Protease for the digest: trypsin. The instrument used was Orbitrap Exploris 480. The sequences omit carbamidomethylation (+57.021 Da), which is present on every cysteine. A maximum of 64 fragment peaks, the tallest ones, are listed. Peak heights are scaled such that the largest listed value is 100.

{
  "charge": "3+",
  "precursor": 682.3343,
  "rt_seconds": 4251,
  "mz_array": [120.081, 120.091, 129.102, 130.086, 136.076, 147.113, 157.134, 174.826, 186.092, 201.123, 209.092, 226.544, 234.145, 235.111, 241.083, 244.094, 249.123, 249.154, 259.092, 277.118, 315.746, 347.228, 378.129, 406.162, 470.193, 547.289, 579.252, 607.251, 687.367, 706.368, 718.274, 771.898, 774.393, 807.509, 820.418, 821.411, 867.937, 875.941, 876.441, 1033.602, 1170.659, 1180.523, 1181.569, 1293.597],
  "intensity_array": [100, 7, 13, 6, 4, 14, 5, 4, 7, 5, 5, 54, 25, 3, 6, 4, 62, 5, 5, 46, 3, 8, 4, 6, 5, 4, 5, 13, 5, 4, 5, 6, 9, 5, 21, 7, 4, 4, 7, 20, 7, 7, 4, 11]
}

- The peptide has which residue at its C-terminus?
  Lysine (K)

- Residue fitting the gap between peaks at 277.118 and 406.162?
  The two peaks differ by 129.044; this matches glutamate (E), residue mass 129.043.

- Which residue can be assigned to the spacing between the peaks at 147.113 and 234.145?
  A gap of 87.032 fits serine (S), residue mass 87.032.

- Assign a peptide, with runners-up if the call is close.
  FEEPDQEHPEFSLILSK - high, 99%

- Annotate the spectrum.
  147.113,y1
234.145,y2
347.228,y3
807.509,y7
1033.602,y9
1170.659,y10
771.898,y13^2+
820.418,y14^2+
277.118,b2
406.162,b3
129.102,y1-H2O
130.086,y1-NH3
875.941,y15-H2O^2+
876.441,y15-NH3^2+
249.123,a2
201.123,internal SL
241.083,internal EE-H2O
244.094,internal DQ
259.092,internal EE
470.193,internal EPDQ
607.251,internal PDQEH
120.081,F immonium

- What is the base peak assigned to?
  The peak at m/z 120.081 is F immonium: the immonium ion of phenylalanine.

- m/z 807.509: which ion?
  The ion y7 gives the peak at m/z 807.509; it corresponds to the last 7 residues (FSLILSK), charge 1+.

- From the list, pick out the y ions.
  y1, y2, y3, y7, y9, y10, y13 and y14.

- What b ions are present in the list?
  b2 and b3.